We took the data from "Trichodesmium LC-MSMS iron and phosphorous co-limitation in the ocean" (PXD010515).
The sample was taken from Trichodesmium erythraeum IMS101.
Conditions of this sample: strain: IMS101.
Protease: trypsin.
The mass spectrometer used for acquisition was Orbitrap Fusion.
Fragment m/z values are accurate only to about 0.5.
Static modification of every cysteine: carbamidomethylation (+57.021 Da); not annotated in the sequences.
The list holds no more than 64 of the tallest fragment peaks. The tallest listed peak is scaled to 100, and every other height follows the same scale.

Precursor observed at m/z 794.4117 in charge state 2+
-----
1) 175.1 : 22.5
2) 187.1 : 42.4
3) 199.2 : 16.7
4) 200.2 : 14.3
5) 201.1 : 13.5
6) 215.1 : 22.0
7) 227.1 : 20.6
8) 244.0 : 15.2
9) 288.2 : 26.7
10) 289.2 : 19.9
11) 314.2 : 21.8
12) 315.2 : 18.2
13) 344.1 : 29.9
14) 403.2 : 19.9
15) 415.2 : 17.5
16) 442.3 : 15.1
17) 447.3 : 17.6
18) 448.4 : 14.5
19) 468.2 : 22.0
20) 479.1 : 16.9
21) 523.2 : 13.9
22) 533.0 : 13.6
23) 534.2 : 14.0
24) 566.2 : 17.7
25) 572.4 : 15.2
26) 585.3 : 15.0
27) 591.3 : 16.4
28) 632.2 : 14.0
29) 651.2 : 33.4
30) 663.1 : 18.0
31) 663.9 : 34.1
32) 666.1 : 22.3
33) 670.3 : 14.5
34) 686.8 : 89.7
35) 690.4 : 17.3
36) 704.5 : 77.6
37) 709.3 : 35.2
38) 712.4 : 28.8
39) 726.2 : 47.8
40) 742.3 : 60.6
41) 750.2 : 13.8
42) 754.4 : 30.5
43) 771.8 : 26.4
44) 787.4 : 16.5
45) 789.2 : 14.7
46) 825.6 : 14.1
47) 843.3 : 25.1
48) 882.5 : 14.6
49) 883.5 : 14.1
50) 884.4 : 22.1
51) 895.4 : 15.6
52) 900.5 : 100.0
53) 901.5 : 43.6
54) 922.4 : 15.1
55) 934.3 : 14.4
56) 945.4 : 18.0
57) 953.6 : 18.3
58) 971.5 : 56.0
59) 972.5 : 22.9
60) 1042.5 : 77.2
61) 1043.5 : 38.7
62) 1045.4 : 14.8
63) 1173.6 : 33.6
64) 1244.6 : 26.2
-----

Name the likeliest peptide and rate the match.
1) TLEAMAAGTPVVASNR (99%)

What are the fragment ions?
y9	900.5
y11	1042.5
y7	742.3
y10	971.5
y9 iso1	901.5
a2	187.1
y11 iso1	1043.5
y12	1173.6
b3	344.1
y13	1244.6
y8	843.3
y10 iso1	972.5
y1	175.1
b2	215.1
y4	447.3
b4	415.2
y9-H2O	882.5
b7-H2O	670.3

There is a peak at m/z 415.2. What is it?
The ion b4 gives the peak at m/z 415.2; it corresponds to the first 4 residues (TLEA), charge 1+.